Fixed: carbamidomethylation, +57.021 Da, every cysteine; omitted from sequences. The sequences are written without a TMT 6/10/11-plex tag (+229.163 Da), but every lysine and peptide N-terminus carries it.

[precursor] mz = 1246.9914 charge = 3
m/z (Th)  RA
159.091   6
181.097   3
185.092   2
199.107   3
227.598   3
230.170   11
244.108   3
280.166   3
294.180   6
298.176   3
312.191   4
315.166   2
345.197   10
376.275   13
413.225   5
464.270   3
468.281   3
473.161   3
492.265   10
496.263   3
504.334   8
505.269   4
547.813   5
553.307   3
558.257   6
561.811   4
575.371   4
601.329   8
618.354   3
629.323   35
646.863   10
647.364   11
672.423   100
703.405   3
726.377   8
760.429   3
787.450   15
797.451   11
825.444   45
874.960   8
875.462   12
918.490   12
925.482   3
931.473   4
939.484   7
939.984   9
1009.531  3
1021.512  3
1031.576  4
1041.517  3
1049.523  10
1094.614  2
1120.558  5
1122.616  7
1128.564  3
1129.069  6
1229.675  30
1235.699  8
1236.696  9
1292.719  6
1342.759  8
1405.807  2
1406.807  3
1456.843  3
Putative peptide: DFHPVPSIIGINNDEYGWILPTIMDPAQK
Certainty: very strong, 99%
Formula: C167[13C]8H266N38[15N]2O48S
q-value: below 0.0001
Protein's organism: Mus musculus
Order taken from the database: P6-S7, N13-D14, Y16-G17, W18-I19, P21-T22
Identified fragments:
159.091 immonium W
181.097 internal PT-H2O
185.092 internal PS
199.107 internal PT
230.170 whole tag
244.108 internal GW
280.166 internal PSI-H2O
294.180 internal PVP
298.176 internal PSI
312.191 internal LPT
315.166 b(3)++
345.197 b(1)+
376.275 y(1)+
413.225 b(5)++
464.270 a(2)+
468.281 internal PSIIG
473.161 internal NNDE
492.265 b(2)+
496.263 b(7)-H2O++
504.334 y(2)+
505.269 b(7)++
558.257 internal PTIMD
561.811 b(8)++
575.371 y(3)+
601.329 a(3)+
618.354 b(9)++
629.323 b(3)+
646.863 b(10)++
647.364 b(10)++ iso1
672.423 y(4)+
703.405 b(11)++
726.377 b(4)+
760.429 b(12)++
787.450 y(5)+
797.451 a(5)+
825.444 b(5)+
874.960 b(14)++
875.462 b(14)++ iso1
918.490 y(6)+
939.484 b(15)++
939.984 b(15)++ iso1
1009.531 b(7)+
1031.576 y(7)+
1049.523 b(17)++
1094.614 a(8)+
1122.616 b(8)+
1229.675 y(9)+
1235.699 b(9)+
1236.696 b(9)+ iso1
1292.719 b(10)+
1342.759 y(10)+
1405.807 b(11)+
1406.807 b(11)+ iso1

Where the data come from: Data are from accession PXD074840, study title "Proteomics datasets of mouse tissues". The sample comes from Mus musculus. Sample conditions: strain: C57BL/6N; sex: male and female mixed in TMT set. Protein cleavage by trypsin. Instrument and fragmentation method: Orbitrap Exploris 240, HCD.